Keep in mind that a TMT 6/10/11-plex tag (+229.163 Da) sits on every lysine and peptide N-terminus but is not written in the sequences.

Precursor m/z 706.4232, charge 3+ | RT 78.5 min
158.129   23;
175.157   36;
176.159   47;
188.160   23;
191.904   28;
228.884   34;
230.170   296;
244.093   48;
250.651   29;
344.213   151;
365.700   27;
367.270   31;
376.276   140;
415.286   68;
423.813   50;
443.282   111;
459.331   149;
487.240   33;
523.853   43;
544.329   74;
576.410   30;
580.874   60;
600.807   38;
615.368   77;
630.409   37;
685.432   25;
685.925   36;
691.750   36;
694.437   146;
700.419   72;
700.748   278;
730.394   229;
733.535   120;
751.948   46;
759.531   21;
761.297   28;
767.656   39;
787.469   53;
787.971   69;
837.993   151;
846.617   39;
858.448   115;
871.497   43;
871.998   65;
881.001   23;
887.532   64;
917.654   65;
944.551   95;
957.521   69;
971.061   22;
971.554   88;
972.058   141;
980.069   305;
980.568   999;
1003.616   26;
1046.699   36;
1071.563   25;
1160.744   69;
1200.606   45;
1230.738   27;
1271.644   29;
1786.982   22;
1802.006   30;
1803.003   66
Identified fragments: 376.28 is y1 +K | 733.54 is y2 +K | 367.27 is y2^2 | 846.62 is y3 +I | 423.81 is y3^2 | 917.65 is y4 +A | 459.33 is y4^2 | 1046.70 is y5 +E | 523.85 is y5^2 | 1160.74 is y6 +N | 580.87 is y6^2 | 630.41 is y7^2 +V | 694.44 is y8^2 +Q | 751.95 is y9^2 +D | 787.47 is y10^2 +A | 837.99 is y11^2 +T | 887.53 is y12^2 +V | 344.21 is b1 +N | 443.28 is b2 +V | 544.33 is b3 +T | 615.37 is b4 +A | 730.39 is b5 +D | 858.45 is b6 +Q | 957.52 is b7 +V | 1071.56 is b8 +N | 1200.61 is b9 +E | 1271.64 is b10 +A | 871.50 is b12^2 +IK | 685.43 is y8-H2O^2 | 685.93 is y8-NH3^2 | 415.29 is a2 | 700.42 is prec-H2O^3 | 700.75 is prec-NH3^3 | 244.09 is int DQ | 230.17 is whole tag | 787.97 is y10^2 M+1 | 872.00 is b12^2 M+1
Best match: NVTADQVNEAIKK (99%)
Precursor mass error: +0.8 ppm | From protein: Glyceraldehyde-3-phosphate dehydrogenase (gap, A0A0E3CRJ7) | Species: Lacticaseibacillus rhamnosus | Residues the ladder does not order: none

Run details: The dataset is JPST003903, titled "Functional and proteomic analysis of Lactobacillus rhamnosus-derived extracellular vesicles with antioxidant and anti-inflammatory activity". Material from Lacticaseibacillus rhamnosus was analysed. Digested with trypsin. Precursors were fragmented using HCD.